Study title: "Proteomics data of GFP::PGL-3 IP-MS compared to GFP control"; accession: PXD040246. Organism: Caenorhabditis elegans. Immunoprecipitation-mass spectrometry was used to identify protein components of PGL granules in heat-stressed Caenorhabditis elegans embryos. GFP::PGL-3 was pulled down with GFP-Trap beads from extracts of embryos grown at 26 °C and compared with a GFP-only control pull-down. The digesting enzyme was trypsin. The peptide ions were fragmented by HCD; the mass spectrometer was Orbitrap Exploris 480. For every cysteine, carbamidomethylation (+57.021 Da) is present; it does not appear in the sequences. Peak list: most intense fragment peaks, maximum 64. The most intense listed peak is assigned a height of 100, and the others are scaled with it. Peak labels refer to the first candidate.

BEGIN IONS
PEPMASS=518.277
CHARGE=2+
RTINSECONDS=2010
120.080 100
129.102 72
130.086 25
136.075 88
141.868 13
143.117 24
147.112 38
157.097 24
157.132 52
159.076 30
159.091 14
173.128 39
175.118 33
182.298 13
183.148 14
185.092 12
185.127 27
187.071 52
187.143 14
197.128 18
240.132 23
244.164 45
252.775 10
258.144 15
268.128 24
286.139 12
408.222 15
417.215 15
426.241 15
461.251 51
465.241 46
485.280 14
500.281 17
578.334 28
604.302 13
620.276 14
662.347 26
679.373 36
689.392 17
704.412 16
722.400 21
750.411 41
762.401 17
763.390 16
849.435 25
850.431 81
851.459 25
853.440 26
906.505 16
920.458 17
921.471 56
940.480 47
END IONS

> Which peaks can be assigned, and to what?
y1 147.112, y3 408.222, y4 465.241, y5 578.334, y6 679.373, y7 750.411, y9 906.505, b2 187.071, b3 286.139, y1-H2O 129.102, y1-NH3 130.086, y6-NH3 662.347, b3-H2O 268.128, a2 159.076, a3 258.144, imm(F) 120.080

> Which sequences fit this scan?
1. EGVATLGNFK [99%]